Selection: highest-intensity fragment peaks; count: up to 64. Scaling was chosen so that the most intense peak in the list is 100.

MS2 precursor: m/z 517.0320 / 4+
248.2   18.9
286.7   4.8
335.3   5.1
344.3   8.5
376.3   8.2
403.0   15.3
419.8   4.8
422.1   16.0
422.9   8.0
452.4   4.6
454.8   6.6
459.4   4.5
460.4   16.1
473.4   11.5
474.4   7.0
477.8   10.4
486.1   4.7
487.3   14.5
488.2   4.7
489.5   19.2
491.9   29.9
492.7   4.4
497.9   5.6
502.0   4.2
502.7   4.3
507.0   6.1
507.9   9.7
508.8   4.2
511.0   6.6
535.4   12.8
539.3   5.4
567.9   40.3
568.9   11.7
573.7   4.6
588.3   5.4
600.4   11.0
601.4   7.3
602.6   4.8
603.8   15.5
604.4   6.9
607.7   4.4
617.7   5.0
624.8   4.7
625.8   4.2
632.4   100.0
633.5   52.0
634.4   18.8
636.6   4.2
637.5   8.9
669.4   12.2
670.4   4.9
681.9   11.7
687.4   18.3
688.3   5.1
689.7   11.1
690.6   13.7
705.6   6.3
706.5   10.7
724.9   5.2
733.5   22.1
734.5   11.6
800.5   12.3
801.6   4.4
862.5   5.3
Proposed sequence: (+229.16)-QEISIMNC(+57.02)LHHPK(+229.16) - 98%
Mods: a TMT 6/10/11-plex tag on the N-terminus, carbamidomethylation on C8 and a TMT 6/10/11-plex tag on K13 | Calculated monoisotopic mass: 2064.1014 Da | Share of listed intensity explained: 28% | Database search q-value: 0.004 | From protein: Myosin light chain kinase, smooth muscle (MYLK, Q15746) | Precursor neutral mass: 2064.099 Da | Residues the ladder does not order: Q1-E2, C8-H11
Peak annotations: 376.3: y1 | 460.4: y9 3+ | 473.4: y2 | 487.3: b2 | 488.2: b2 iso1 | 489.5: y10 3+ | 511.0: y6 2+ | 567.9: y7 2+ | 600.4: b3 | 669.4: b4-H2O | 687.4: b4 | 688.3: b4 iso1 | 733.5: y10 2+ | 800.5: b5 | 801.6: b5 iso1

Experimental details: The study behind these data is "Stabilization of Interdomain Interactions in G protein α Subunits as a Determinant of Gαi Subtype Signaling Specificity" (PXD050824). Organism of origin: Homo sapiens. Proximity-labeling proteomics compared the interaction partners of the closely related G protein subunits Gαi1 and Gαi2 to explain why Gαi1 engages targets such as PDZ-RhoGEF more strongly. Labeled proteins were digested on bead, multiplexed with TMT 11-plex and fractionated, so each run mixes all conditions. Enzyme used for proteolysis: trypsin. Fragment spectra were generated by CID and measured on Orbitrap Fusion. Fragment m/z values are accurate only to about 0.5.